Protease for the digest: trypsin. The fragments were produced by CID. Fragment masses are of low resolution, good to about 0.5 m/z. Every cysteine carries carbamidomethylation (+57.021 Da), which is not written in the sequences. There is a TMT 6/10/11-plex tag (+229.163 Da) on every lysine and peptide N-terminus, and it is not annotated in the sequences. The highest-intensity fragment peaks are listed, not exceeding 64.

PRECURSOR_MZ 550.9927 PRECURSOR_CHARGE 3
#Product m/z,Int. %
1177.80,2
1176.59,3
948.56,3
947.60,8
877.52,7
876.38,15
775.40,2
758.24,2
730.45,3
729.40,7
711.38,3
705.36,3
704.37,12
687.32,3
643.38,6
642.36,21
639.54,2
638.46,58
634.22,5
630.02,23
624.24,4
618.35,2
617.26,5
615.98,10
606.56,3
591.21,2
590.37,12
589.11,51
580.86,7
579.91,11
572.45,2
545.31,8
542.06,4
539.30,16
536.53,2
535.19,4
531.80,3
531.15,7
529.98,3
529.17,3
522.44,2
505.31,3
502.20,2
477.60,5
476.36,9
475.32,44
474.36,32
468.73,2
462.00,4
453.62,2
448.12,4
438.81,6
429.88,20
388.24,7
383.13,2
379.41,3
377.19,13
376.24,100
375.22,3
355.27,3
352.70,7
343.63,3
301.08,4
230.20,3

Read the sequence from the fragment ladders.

The precursor sits at m/z 550.9927 with charge 3+, so the neutral mass is 1649.956 Da.

The y series is read from the C-terminus and starts from water plus a proton (19.018):
y1 376.24: +357.22 = K(+229.16)
y2 475.32: +99.08 = V
y3 590.37: +115.05 = D
y4 704.37: +114.00 = N
y5 775.40: +71.03 = A
What is left from the last y ion to MH+: 875.56 = an unread stretch

b ladder (N-terminus first), start = proton (1.007):
b? 642.36: +641.35 = an unread stretch
b? 729.40: +87.04 = S
b? 876.38: +146.98 = F
b? 947.60: +71.22 = A
b? 1176.59: +228.99 = perhaps D + N, or Q + T (order unknown)
Gap from the last b ion to MH+ - H2O: 456.36 = perhaps K(+229.16) + V (order unknown)

Partial sequence: [gap 641.35]SFANDVK.

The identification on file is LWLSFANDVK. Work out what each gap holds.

[TMT6plex]-LWL weighs 641.410, for the gap of 641.35.
Calculated mass 1649.955 Da; observed 1649.956 Da.

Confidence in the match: 0.99
Annotated peaks: 376.24 y1; 475.32 y2; 590.37 y3; 704.37 y4; 352.70 y4^2+; 775.40 y5; 388.24 y5^2+; 505.31 y7^2+; 642.36 b3; 729.40 b4; 876.38 b5; 438.81 b5^2+; 947.60 b6; 474.36 b6^2+; 1176.59 b8; 589.11 b8^2+; 638.46 b9^2+; 687.32 y4-17; 711.38 b4-18; 429.88 b5-18^2+; 579.91 b8-18^2+; 545.31 p-18^3+; 377.19 y1 13C; 476.36 y2 13C; 591.21 y3 13C; 643.38 b3 13C; 705.36 y4 13C; 730.45 b4 13C; 877.52 b5 13C; 948.56 b6 13C